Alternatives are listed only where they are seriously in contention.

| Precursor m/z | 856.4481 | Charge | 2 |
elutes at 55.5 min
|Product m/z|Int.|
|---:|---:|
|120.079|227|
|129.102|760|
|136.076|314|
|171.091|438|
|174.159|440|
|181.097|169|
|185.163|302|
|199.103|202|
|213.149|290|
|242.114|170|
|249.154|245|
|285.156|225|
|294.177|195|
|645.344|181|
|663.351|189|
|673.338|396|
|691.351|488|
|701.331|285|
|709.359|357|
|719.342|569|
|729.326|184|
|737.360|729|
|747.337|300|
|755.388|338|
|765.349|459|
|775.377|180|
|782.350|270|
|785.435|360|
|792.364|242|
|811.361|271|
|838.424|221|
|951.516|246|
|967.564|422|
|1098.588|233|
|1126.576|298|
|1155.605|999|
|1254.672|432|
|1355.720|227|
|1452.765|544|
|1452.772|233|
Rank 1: TSAPTVGFNVETLTFK 90%
Modifications: none | Elemental formula: C78H122N18O25 | Monoisotopic mass: 1710.8829 Da | Intensity explained: 26% | Neutral mass: 1710.882 Da
Annotation: 120.079 -> imm F, 129.102 -> y1-H2O, 242.114 -> b3-H2O, 951.516 -> y8, 1098.588 -> y9, 1155.605 -> y10, 1254.672 -> y11, 1355.720 -> y12, 1452.772 -> y13

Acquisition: Proteolytic enzyme: trypsin.